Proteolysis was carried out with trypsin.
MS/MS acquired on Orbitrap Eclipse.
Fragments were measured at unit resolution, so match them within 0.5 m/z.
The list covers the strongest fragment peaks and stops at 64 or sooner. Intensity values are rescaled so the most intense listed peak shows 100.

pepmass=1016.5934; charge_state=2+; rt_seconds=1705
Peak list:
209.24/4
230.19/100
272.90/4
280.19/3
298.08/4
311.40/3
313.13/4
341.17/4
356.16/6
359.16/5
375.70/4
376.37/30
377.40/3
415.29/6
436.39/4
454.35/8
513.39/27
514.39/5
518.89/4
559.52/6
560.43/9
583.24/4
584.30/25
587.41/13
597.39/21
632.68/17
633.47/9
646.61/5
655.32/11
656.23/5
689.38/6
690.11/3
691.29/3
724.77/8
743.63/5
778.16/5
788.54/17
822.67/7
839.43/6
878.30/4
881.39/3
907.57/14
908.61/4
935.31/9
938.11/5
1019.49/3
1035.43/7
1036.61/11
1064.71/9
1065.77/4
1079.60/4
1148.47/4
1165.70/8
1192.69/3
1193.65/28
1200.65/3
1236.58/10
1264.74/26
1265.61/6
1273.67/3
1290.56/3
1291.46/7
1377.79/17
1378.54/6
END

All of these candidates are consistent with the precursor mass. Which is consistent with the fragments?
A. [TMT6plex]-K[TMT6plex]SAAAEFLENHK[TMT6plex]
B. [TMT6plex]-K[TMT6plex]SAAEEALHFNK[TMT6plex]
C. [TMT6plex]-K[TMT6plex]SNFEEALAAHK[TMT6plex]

It is C, [TMT6plex]-K[TMT6plex]SNFEEALAAHK[TMT6plex]. Series b and y, matched ions: 3 for A, 2 for B and 16 for C.

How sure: confident, 99%
Fragment assignments:
- 376.37: y1
- 1193.65: b6
- 513.39: y2
- 1264.74: b7
- 584.30: y3
- 597.39: b6 2+
- 788.54: b3
- 1377.79: b8
- 907.57: a4
- 587.41: b1
- 655.32: y4
- 1036.61: a5
- 1064.71: b5
- 1165.70: a6
- 559.52: a1
- 1265.61: b7 M+1
- 656.23: y4 M+1
- 646.61: a2
- 514.39: y2 M+1
- 1065.77: b5 M+1
- 1079.60: y8-H2O
- 377.40: y1 M+1